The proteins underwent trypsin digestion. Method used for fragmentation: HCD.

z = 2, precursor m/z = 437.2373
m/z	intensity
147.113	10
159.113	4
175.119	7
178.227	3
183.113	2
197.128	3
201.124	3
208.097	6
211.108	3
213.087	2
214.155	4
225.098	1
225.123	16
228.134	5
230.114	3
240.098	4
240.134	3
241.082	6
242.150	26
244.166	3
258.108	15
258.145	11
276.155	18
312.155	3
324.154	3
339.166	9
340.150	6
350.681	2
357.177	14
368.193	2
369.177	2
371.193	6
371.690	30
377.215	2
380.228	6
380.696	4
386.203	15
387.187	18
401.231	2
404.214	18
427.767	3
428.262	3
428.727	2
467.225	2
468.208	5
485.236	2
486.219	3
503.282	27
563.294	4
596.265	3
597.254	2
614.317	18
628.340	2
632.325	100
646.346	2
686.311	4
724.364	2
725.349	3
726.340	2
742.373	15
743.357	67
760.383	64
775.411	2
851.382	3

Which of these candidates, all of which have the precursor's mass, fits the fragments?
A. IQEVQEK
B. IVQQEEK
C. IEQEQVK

Answer: A

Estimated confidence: 0.99
Matched peaks: y1 at 147.113, a2 at 214.155, b2-NH3 at 225.123, internal VQ at 228.134, internal QE-CO at 230.114, internal QE-H2O at 240.098, b2 at 242.150, internal QE at 258.108, y2-H2O at 258.145, y2 at 276.155, internal QEV-H2O at 339.166, internal QEV at 357.177, b3 at 371.193, y6-H2O²⁺ at 371.690, y6²⁺ at 380.696, y3-H2O at 386.203, y3-NH3 at 387.187, y3 at 404.214, parent-NH3²⁺ at 428.727, internal QEVQ at 485.236, internal EVQE at 486.219, y4 at 503.282, y5-H2O at 614.317, y5 at 632.325, y6-H2O at 742.373, y6-NH3 at 743.357, y6 at 760.383